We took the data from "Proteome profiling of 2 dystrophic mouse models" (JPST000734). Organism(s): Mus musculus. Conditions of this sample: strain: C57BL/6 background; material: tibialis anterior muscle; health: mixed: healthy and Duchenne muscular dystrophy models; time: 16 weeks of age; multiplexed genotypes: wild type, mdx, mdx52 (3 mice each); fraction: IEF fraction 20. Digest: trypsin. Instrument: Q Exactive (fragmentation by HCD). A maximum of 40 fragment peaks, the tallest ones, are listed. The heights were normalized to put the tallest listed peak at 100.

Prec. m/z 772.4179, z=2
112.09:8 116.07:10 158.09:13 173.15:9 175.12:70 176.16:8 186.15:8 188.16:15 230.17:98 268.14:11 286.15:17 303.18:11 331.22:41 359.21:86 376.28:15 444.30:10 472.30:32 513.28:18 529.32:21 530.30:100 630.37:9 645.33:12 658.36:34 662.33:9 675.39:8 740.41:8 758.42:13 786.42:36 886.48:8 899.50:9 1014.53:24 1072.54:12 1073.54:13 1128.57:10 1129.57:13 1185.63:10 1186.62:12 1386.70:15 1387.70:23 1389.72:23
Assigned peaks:
m/z 530.30: y4
m/z 230.17: whole tag
m/z 359.21: b1
m/z 175.12: y1
m/z 331.22: a1
m/z 786.42: b5
m/z 658.36: b4
m/z 472.30: b2
m/z 1014.53: b7
m/z 529.32: b3
m/z 513.28: y4-NH3
m/z 286.15: y2-NH3
m/z 1073.54: y9 isotope
m/z 1129.57: b8 isotope
m/z 758.42: y6
m/z 158.09: y1-NH3
m/z 1072.54: y9
m/z 645.33: y5
m/z 303.18: y2
m/z 1185.63: y10
m/z 444.30: a2
m/z 1128.57: b8
m/z 899.50: b6
m/z 630.37: a4
m/z 740.41: y6-H2O
m/z 112.09: Imm-R-NH3
m/z 886.48: y7
Candidates, best first: {"(+229.16)-ELGEQIDNLQR": "confident"}
Mods: a TMT 6/10/11-plex tag on the N-terminus
Formula: C62[13C]4H111N18[15N]O23
Calculated monoisotopic mass: 1542.8205 Da
Precursor error: +0.5 ppm
Share of listed intensity explained: 82%
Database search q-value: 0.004